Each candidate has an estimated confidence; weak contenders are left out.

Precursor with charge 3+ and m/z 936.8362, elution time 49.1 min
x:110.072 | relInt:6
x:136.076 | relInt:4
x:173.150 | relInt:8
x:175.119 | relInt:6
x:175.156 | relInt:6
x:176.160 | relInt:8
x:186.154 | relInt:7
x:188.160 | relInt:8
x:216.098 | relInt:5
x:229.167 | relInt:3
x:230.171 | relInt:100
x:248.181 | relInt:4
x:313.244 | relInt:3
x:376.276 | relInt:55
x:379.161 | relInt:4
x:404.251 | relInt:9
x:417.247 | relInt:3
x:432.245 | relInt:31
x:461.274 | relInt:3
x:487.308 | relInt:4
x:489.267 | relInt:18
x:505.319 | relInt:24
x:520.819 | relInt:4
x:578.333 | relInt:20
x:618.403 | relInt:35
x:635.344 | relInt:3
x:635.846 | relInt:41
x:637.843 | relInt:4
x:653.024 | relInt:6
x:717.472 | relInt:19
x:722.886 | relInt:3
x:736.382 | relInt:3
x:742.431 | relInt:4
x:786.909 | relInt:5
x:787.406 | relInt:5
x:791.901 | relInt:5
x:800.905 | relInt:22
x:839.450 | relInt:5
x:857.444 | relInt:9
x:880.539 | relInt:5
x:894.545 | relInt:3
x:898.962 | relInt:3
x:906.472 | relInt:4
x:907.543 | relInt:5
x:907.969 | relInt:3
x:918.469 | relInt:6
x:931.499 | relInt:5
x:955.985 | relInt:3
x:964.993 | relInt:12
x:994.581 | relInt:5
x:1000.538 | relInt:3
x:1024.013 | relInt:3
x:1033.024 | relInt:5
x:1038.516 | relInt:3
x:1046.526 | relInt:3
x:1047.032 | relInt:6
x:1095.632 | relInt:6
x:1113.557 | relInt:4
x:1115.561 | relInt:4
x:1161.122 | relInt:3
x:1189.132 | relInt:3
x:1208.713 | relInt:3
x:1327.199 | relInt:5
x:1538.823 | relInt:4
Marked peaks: {"Imm-Y": 136.076, "int(TN)": 216.098, "tag ion": 230.171, "y1": 376.276, "int(TNY)": 379.161, "a1": 404.251, "b1": 432.245, "a2": 461.274, "y2-H2O": 487.308, "b2": 489.267, "y2": 505.319, "b5++": 520.819, "b6++": 578.333, "y3": 618.403, "b7++": 635.846, "y4": 717.472, "b10++": 736.382, "b11-H2O++": 791.901, "b11++": 800.905, "int(PPK[+229.1629]DDG)": 839.450, "b12++": 857.444, "y5": 880.539, "b13-H2O++": 898.962, "b13++": 907.969, "b14-H2O++": 955.985, "b14++": 964.993, "y6": 994.581, "b15++": 1046.526, "b15++ M+1": 1047.032, "y7": 1095.632, "y18++": 1189.132, "y8": 1208.713, "y12": 1538.823}
Candidate: [+229.1629]-W[+15.9949]GPPK[+229.1629]DDGGSEITNYVLEK[+229.1629]
Confidence: 90%
Elemental formula: C118[13C]12H201N26[15N]3O39 | Precursor error: -2.9 ppm | Explained intensity: 77% | Cleavages seen: 14 of 18 | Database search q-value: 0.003 | Protein match: Titin (Ttn, A2ASS6) | Protein positions: 21886-21904 | Species: Mus musculus | Observed mass: 2807.487 Da | Order taken from the database: P3-K5, G8-S10

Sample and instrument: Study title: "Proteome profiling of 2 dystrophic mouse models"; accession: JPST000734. organism=Mus musculus. Recorded for this sample: strain: C57BL/6 background; material: tibialis anterior muscle; health: mixed: healthy and Duchenne muscular dystrophy models; time: 80 weeks of age; multiplexed genotypes: wild type, mdx, mdx52 (3 mice each); fraction: IEF fraction 39. Digested with trypsin. Note that the data were acquired on Q Exactive with HCD fragmentation.